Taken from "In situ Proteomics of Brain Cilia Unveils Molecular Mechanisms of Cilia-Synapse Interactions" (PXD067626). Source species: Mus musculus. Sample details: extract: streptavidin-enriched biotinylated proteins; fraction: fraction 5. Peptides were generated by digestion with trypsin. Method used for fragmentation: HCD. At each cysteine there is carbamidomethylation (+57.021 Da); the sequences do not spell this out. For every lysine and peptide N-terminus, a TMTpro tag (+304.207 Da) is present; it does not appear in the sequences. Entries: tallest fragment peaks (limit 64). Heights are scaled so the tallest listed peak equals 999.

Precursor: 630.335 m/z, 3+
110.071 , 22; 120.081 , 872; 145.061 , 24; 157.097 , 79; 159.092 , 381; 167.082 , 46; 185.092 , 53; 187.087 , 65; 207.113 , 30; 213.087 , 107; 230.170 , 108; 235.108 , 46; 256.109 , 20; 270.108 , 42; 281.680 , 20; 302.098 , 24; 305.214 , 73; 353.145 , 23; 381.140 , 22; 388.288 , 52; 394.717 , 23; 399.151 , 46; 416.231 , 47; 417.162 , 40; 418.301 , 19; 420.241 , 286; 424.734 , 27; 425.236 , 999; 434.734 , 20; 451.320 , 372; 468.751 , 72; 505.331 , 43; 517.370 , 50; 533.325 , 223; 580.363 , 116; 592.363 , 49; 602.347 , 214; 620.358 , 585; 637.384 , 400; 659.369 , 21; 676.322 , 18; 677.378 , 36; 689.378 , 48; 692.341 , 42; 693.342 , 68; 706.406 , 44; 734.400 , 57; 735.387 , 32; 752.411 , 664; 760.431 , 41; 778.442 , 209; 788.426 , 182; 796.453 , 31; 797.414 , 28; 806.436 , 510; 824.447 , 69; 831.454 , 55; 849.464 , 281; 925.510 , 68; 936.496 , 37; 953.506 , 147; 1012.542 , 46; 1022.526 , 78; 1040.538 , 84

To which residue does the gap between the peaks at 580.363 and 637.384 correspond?
The gap equals 57.021 and corresponds to glycine (G), which has a residue mass of 57.021.

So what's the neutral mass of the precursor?
1887.983 Da, from (m/z − 1.00728) × 3.

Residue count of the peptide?
A total of 11 residues.

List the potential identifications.
DISWFSPN[Deamidated]GEK (99%)

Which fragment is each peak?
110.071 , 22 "n/a"; 120.081 , 872 "imm F"; 145.061 , 24 "n/a"; 157.097 , 79 "internal-SP-CO"; 159.092 , 381 "imm W"; 167.082 , 46 "internal-SP-H2O"; 185.092 , 53 "internal-SP"; 187.087 , 65 "n/a"; 207.113 , 30 "internal-FS-CO"; 213.087 , 107 "internal-PN[Deamidated]"; 230.170 , 108 "n/a"; 235.108 , 46 "internal-FS"; 256.109 , 20 "n/a"; 270.108 , 42 "internal-PN[Deamidated]G"; 281.680 , 20 "y2-H2O^2+"; 302.098 , 24 "internal-N[Deamidated]GE"; 305.214 , 73 "intact tag"; 353.145 , 23 "n/a"; 381.140 , 22 "n/a"; 388.288 , 52 "n/a"; 394.717 , 23 "n/a"; 399.151 , 46 "internal-PN[Deamidated]GE"; 416.231 , 47 "y5-H2O^2+"; 417.162 , 40 "n/a"; 418.301 , 19 "n/a"; 420.241 , 286 "b1"; 424.734 , 27 "n/a"; 425.236 , 999 "y5^2+"; 434.734 , 20 "n/a"; 451.320 , 372 "y1"; 468.751 , 72 "y6^2+"; 505.331 , 43 "a2"; 517.370 , 50 "n/a"; 533.325 , 223 "b2"; 580.363 , 116 "y2"; 592.363 , 49 "a3"; 602.347 , 214 "b3-H2O"; 620.358 , 585 "b3"; 637.384 , 400 "y3"; 659.369 , 21 "n/a"; 676.322 , 18 "n/a"; 677.378 , 36 "n/a"; 689.378 , 48 "n/a"; 692.341 , 42 "n/a"; 693.342 , 68 "n/a"; 706.406 , 44 "n/a"; 734.400 , 57 "y4-H2O"; 735.387 , 32 "y10^2+"; 752.411 , 664 "y4"; 760.431 , 41 "n/a"; 778.442 , 209 "a4"; 788.426 , 182 "b4-H2O"; 796.453 , 31 "n/a"; 797.414 , 28 "n/a"; 806.436 , 510 "b4"; 824.447 , 69 "n/a"; 831.454 , 55 "y5-H2O"; 849.464 , 281 "y5"; 925.510 , 68 "a5"; 936.496 , 37 "y6"; 953.506 , 147 "b5"; 1012.542 , 46 "a6"; 1022.526 , 78 "b6-H2O"; 1040.538 , 84 "b6"